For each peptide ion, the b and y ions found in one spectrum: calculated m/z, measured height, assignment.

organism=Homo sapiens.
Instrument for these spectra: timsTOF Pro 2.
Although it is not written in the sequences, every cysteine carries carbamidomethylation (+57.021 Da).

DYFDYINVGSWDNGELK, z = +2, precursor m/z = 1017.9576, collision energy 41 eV
pico 426.166 intens. 193 = b3
pico 560.304 intens. 648 = y5
pico 675.331 intens. 701 = y6
pico 704.256 intens. 631 = b5
pico 817.340 intens. 701 = b6
pico 861.410 intens. 473 = y7
pico 931.383 intens. 736 = b7
pico 1005.464 intens. 964 = y9
pico 1030.452 intens. 245 = b8
pico 1104.532 intens. 508 = y10
pico 1218.575 intens. 999 = y11
pico 1331.659 intens. 350 = y12
pico 1494.722 intens. 473 = y13
pico 1609.749 intens. 175 = y14

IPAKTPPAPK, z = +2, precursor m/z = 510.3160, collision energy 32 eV
pico 244.166 intens. 320 = y2
pico 282.181 intens. 375 = b3
pico 315.203 intens. 230 = y3
pico 412.255 intens. 300 = y4
pico 509.308 intens. 999 = y5
pico 511.324 intens. 290 = b5
pico 608.377 intens. 270 = b6
pico 610.356 intens. 639 = y6
pico 738.451 intens. 659 = y7
pico 776.466 intens. 210 = b8
pico 809.488 intens. 724 = y8
pico 906.541 intens. 615 = y9

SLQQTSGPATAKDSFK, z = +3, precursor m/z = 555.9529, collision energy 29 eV
pico 381.213 intens. 364 = y3
pico 496.240 intens. 403 = y4
pico 511.269 intens. 558 = y10^2
pico 554.785 intens. 914 = y11^2
pico 605.309 intens. 465 = y12^2
pico 624.335 intens. 457 = y5
pico 669.338 intens. 999 = y13^2
pico 686.839 intens. 349 = b14^2
pico 695.372 intens. 318 = y6
pico 733.368 intens. 829 = y14^2
pico 789.910 intens. 449 = y15^2
pico 796.420 intens. 782 = y7
pico 867.457 intens. 217 = y8
pico 964.510 intens. 519 = y9
pico 1021.531 intens. 767 = y10
pico 1108.563 intens. 77 = y11
pico 1209.611 intens. 325 = y12

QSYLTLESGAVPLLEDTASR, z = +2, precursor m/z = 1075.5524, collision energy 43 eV
pico 434.236 intens. 535 = y4
pico 492.245 intens. 999 = b4
pico 549.263 intens. 419 = y5
pico 678.305 intens. 598 = y6
pico 706.377 intens. 455 = b6
pico 791.389 intens. 419 = y7
pico 835.420 intens. 125 = b7
pico 904.473 intens. 616 = y8
pico 922.452 intens. 321 = b8
pico 979.473 intens. 419 = b9
pico 1001.526 intens. 348 = y9
pico 1050.510 intens. 116 = b10
pico 1100.595 intens. 598 = y10
pico 1149.579 intens. 562 = b11
pico 1171.632 intens. 428 = y11
pico 1315.685 intens. 259 = y13
pico 1658.859 intens. 107 = y16

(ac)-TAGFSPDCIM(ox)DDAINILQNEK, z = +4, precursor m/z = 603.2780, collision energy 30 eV
pico 603.277 intens. 842 = b6
pico 878.335 intens. 999 = b8

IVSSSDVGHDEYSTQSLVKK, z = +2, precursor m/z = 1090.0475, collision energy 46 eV
pico 275.208 intens. 999 = y2
pico 574.392 intens. 436 = y5
pico 688.351 intens. 310 = b7
pico 882.432 intens. 310 = b9
pico 890.531 intens. 324 = y8
pico 1053.594 intens. 295 = y9
pico 1126.501 intens. 647 = b11
pico 1491.744 intens. 310 = y13

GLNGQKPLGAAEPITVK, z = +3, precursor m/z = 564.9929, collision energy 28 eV
pico 246.181 intens. 279 = y2
pico 279.186 intens. 539 = y5^2
pico 285.156 intens. 228 = b3
pico 343.708 intens. 274 = y6^2
pico 347.229 intens. 400 = y3
pico 460.313 intens. 218 = y4
pico 468.767 intens. 223 = b10^2
pico 470.236 intens. 395 = b5
pico 557.366 intens. 428 = y5
pico 598.331 intens. 311 = b6
pico 612.372 intens. 288 = y12^2
pico 617.333 intens. 297 = b13^2
pico 676.401 intens. 409 = y13^2
pico 686.408 intens. 218 = y6
pico 695.383 intens. 144 = b7
pico 704.912 intens. 758 = y14^2
pico 757.445 intens. 428 = y7
pico 761.933 intens. 999 = y15^2
pico 808.468 intens. 274 = b8
pico 828.483 intens. 163 = y8
pico 865.489 intens. 283 = b9
pico 885.504 intens. 270 = y9
pico 936.526 intens. 307 = b10
pico 998.588 intens. 51 = y10
pico 1007.563 intens. 144 = b11
pico 1095.641 intens. 177 = y11
pico 1136.606 intens. 139 = b12

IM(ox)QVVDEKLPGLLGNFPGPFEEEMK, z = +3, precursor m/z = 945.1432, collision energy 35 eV
pico 261.127 intens. 460 = b2
pico 389.185 intens. 370 = b3
pico 455.205 intens. 584 = y7^2
pico 488.254 intens. 606 = b4
pico 532.242 intens. 797 = y9^2
pico 536.238 intens. 270 = y4
pico 587.322 intens. 561 = b5
pico 605.776 intens. 775 = y10^2
pico 662.798 intens. 359 = y11^2
pico 670.368 intens. 674 = b12^2
pico 702.349 intens. 382 = b6
pico 726.910 intens. 932 = b13^2
pico 755.421 intens. 819 = b14^2
pico 812.349 intens. 651 = y6
pico 812.442 intens. 719 = b15^2
pico 831.392 intens. 370 = b7
pico 881.429 intens. 640 = y16^2
pico 885.977 intens. 999 = b16^2
pico 909.402 intens. 270 = y7
pico 959.487 intens. 123 = b8
pico 966.424 intens. 505 = y8
pico 1002.019 intens. 696 = y18^2
pico 1063.476 intens. 932 = y9
pico 1066.540 intens. 427 = y19^2
pico 1072.571 intens. 393 = b9
pico 1124.054 intens. 775 = y20^2
pico 1173.588 intens. 168 = y21^2
pico 1210.545 intens. 270 = y10
pico 1223.122 intens. 494 = y22^2
pico 1287.151 intens. 281 = y23^2
pico 1381.609 intens. 123 = y12

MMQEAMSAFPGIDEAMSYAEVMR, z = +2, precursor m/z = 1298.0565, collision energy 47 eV
pico 306.159 intens. 652 = y2
pico 405.228 intens. 999 = y3
pico 520.189 intens. 492 = b4
pico 534.270 intens. 753 = y4
pico 591.227 intens. 912 = b5
pico 605.308 intens. 956 = y5
pico 722.267 intens. 782 = b6
pico 768.371 intens. 362 = y6
pico 809.299 intens. 478 = b7
pico 855.403 intens. 376 = y7
pico 880.336 intens. 362 = b8
pico 986.443 intens. 348 = y8
pico 1027.405 intens. 652 = b9
pico 1186.523 intens. 362 = y10
pico 1294.563 intens. 188 = b12
pico 1301.550 intens. 724 = y11
pico 1568.708 intens. 348 = y14
pico 1609.670 intens. 637 = b15

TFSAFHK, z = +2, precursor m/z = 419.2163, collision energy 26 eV
pico 284.172 intens. 980 = y2
pico 431.240 intens. 514 = y3
pico 502.277 intens. 467 = y4
pico 554.261 intens. 999 = b5
pico 589.309 intens. 252 = y5
pico 736.378 intens. 560 = y6

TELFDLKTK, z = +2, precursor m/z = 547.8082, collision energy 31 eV
pico 231.098 intens. 125 = b2
pico 344.182 intens. 78 = b3
pico 376.255 intens. 83 = y3
pico 489.340 intens. 71 = y4
pico 606.277 intens. 68 = b5
pico 719.361 intens. 75 = b6
pico 751.435 intens. 439 = y6
pico 847.456 intens. 12 = b7
pico 864.519 intens. 999 = y7
pico 948.504 intens. 14 = b8
pico 993.562 intens. 34 = y8

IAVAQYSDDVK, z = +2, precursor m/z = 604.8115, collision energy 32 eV
pico 284.197 intens. 507 = b3
pico 361.208 intens. 447 = y3
pico 476.235 intens. 485 = y4
pico 483.293 intens. 425 = b5
pico 563.267 intens. 313 = y5
pico 646.356 intens. 470 = b6
pico 726.330 intens. 336 = y6
pico 854.389 intens. 999 = y7
pico 925.426 intens. 552 = y8
pico 1024.495 intens. 619 = y9
pico 1095.532 intens. 82 = y10

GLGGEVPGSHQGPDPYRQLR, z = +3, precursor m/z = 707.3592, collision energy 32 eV
pico 414.198 intens. 337 = b5
pico 513.267 intens. 331 = b6
pico 551.294 intens. 263 = y9^2
pico 572.363 intens. 53 = y4
pico 683.852 intens. 468 = y11^2
pico 727.368 intens. 131 = y12^2
pico 755.879 intens. 583 = y13^2
pico 804.406 intens. 999 = y14^2
pico 832.479 intens. 310 = y6
pico 853.940 intens. 195 = y15^2
pico 891.432 intens. 142 = b10
pico 918.461 intens. 273 = y16^2
pico 946.972 intens. 373 = y17^2
pico 973.479 intens. 263 = b19^2
pico 975.482 intens. 300 = y18^2